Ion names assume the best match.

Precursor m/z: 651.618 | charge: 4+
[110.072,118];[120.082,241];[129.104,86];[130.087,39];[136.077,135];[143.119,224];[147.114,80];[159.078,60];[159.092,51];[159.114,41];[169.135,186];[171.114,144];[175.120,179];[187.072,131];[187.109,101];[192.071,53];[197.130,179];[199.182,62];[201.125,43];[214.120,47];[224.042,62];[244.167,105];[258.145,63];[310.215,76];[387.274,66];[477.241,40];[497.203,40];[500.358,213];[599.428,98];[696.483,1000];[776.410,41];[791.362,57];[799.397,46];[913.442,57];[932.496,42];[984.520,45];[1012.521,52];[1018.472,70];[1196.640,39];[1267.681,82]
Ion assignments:
* 175.120 = y1 +R
* 387.274 = y3 +IV
* 500.358 = y4 +I
* 599.428 = y5 +V
* 696.483 = y6 +P
* 171.114 = b2 +AV
* 143.119 = a2
* 169.135 = internal VP-28
* 197.130 = internal VP
* 214.120 = internal VN
* 310.215 = internal PVI
Top hit: AVENGAAAIVAEREVDVNVPVIIVR
How sure: fairly confident
Modified residues: none | Chemical formula: C114H195N33O36 | Theoretical neutral mass: 2602.4442 Da | Matched intensity: 54% | Bonds covered: 6 of 24 | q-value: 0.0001 | Order not fixed by the main ion series: A1-V2, E3-V19, I23-V24

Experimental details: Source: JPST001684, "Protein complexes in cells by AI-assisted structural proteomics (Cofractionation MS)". Sample source (organism): Bacillus subtilis subsp. subtilis str. 168. Recorded for this sample: strain: 168. Cleavage enzyme: trypsin. MS/MS acquired on Q Exactive.